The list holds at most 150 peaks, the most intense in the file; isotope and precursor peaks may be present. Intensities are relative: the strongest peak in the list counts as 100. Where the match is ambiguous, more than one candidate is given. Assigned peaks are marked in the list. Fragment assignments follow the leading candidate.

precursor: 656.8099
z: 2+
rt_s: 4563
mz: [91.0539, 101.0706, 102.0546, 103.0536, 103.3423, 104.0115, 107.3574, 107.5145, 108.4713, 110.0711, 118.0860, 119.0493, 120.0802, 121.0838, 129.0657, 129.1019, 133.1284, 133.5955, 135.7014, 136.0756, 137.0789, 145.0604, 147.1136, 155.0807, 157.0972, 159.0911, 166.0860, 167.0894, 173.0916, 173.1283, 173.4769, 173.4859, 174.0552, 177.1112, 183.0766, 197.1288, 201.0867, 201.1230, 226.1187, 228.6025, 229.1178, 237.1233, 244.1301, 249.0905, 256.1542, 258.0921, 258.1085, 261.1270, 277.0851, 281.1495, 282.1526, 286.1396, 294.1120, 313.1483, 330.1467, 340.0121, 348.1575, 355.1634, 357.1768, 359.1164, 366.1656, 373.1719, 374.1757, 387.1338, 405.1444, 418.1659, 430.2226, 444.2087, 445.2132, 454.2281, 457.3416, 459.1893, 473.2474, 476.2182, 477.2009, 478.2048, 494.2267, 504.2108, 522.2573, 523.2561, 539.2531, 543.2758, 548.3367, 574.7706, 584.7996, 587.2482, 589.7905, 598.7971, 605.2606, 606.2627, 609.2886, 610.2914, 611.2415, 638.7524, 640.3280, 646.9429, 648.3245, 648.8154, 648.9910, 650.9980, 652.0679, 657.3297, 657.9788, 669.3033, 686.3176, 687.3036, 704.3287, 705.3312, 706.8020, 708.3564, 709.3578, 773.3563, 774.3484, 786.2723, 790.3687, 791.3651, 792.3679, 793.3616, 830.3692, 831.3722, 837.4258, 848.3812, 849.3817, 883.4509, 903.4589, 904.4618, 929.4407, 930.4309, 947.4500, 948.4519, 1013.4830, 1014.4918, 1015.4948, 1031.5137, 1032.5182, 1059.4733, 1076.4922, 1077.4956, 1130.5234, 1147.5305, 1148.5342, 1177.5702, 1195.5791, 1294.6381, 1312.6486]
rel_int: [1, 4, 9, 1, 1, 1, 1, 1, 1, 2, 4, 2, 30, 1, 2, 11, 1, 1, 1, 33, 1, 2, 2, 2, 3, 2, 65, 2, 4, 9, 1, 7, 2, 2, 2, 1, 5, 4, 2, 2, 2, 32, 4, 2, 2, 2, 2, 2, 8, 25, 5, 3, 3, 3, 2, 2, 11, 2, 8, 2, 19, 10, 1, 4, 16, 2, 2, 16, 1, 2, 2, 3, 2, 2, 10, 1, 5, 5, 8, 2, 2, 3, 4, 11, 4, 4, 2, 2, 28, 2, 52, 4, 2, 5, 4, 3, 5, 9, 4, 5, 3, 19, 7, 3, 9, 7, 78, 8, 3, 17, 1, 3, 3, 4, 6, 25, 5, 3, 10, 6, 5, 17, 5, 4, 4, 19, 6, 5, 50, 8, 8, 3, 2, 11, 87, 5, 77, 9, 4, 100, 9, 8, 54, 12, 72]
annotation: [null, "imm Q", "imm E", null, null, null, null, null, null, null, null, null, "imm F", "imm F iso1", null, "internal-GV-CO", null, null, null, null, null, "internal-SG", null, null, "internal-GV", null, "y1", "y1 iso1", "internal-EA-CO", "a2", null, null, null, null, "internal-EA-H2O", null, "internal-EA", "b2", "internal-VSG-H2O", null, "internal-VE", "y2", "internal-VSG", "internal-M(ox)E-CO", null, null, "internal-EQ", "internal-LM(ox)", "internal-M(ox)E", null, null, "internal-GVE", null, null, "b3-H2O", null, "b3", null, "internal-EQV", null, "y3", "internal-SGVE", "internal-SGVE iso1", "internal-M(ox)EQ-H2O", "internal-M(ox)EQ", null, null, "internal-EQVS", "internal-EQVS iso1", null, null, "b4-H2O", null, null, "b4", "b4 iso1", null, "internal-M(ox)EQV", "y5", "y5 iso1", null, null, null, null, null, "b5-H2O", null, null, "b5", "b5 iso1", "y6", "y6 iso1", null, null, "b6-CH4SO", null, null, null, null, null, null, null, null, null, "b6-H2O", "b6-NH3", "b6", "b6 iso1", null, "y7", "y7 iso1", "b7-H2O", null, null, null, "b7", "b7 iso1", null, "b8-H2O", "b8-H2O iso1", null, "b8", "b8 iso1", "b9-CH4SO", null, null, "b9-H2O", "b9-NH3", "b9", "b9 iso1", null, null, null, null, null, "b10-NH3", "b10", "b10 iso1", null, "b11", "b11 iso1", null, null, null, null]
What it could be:
#1 SLM(ox)EQVSGVEAF (0.99)
Chemical formula: C56H89N13O21S
Share of listed intensity explained: 62%
Cleavages seen: 10 of 11
Protein match: Insulin receptor substrate 2 (IRS2, Q9Y4H2)
Position in protein: 1109-1120
Taxon: Homo sapiens
Measured neutral mass: 1311.605 Da
Order taken from the database: S1-L2

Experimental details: Species: Homo sapiens. Sample details: run type: fraction series; strain: SK-N-MC expressing HLA-A*02:01; material: cells; health: Ewing sarcoma; treatment: untreated; extract: HLA class I peptides (bb7.2 immunoprecipitation); fraction: 7. These peptides were analyzed without prior protease digestion. The spectra were recorded on Orbitrap Fusion.